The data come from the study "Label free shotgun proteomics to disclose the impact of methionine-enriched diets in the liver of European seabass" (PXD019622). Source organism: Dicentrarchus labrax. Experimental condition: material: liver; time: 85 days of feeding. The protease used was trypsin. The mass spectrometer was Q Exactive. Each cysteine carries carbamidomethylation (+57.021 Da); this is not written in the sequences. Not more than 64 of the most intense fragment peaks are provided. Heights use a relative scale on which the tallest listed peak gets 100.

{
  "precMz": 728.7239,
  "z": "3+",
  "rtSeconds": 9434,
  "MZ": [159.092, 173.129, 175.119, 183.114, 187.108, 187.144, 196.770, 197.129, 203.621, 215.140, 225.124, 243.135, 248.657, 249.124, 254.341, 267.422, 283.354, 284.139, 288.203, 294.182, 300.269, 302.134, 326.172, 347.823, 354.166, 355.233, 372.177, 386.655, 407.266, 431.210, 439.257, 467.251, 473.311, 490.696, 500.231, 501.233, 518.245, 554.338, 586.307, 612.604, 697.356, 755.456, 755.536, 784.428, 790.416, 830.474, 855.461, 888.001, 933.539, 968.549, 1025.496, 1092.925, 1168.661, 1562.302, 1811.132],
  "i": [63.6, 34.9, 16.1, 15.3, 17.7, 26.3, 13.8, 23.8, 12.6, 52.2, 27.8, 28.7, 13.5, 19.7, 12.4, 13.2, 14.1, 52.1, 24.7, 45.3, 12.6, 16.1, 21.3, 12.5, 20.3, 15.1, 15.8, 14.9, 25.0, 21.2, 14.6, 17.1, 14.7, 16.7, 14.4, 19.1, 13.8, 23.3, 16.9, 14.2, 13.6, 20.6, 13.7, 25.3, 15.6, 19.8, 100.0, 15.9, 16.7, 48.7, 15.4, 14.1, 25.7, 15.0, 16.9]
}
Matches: {"ELEITPWFSLIAETFLFK": "99%"}
Error: -2.5 ppm
Protein: isopentenyl-diphosphate Delta-isomerase (idi1, A0A8P4G3Q9)
Position in protein: 290-307
Protein's organism: Dicentrarchus labrax
Precursor neutral mass: 2183.150 Da
Residues the ladder does not order: E1-L2, I4-T5, P6-F8, S9-L10, E13-T14, F17-K18
What each peak is:
m/z 159.092: imm. W
m/z 215.140: a2
m/z 225.124: b2-H2O
m/z 243.135: b2
m/z 249.124: int. TF
m/z 284.139: int. PW
m/z 294.182: y2
m/z 302.134: int. AET
m/z 354.166: b3-H2O
m/z 372.177: b3
m/z 407.266: y3
m/z 431.210: int. PWF
m/z 467.251: b4-H2O
m/z 518.245: int. PWFS
m/z 554.338: y4
m/z 586.307: b5
m/z 784.428: y6
m/z 855.461: y7
m/z 968.549: y8
m/z 1168.661: y10